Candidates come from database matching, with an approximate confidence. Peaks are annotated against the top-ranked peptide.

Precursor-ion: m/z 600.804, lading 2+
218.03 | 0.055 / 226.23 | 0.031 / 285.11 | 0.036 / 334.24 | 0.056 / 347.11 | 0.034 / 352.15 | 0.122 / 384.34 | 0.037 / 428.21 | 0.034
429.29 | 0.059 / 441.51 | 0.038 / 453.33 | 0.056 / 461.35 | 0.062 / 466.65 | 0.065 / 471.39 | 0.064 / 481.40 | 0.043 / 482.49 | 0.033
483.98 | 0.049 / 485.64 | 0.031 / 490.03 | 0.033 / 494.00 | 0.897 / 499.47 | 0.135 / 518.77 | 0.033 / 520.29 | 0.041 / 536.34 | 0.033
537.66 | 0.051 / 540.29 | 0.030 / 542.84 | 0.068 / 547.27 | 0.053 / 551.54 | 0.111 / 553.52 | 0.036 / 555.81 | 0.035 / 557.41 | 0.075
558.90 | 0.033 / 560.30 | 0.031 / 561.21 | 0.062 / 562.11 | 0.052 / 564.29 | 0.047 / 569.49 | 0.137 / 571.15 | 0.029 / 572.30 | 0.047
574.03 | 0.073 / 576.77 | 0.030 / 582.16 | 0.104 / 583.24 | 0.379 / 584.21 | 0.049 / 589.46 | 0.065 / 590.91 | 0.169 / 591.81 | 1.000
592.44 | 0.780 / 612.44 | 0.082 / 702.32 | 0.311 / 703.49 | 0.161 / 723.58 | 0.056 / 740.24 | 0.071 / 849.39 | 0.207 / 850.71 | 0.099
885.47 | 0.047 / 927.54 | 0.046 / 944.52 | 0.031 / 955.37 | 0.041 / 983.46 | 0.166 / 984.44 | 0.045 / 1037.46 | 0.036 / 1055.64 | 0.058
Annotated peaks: y2 at 218.03, y3 at 347.11, y4 at 461.35, y6 at 702.32, y7 at 849.39, y8^2 at 494.00, y9^2 at 551.54, b3 at 352.15, b4 at 499.47, b5 at 612.44, b6 at 740.24, b8 at 983.46, y5-NH3 at 572.30, b3-H2O at 334.24, b9-NH3 at 1037.46, p-H2O^2 at 591.81, y6 13C at 703.49, b8 13C at 984.44
Call: VDHFLQNEAK
Est. probability: 99%
Cleavages seen: 8 of 9 | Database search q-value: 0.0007 | Protein's organism: Serendipita vermifera | Precursor neutral mass: 1199.593 Da | Order not fixed by the main ion series: A9-K10

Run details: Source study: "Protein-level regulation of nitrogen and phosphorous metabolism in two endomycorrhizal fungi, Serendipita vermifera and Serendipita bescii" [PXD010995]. Taxonomy: Serendipita vermifera MAFF 305830. Experimental condition: method: 2D LC-MS/MS, LTQ Orbitrap. Protease used: trypsin. Fragments were measured at unit resolution, so match them within 0.5 m/z.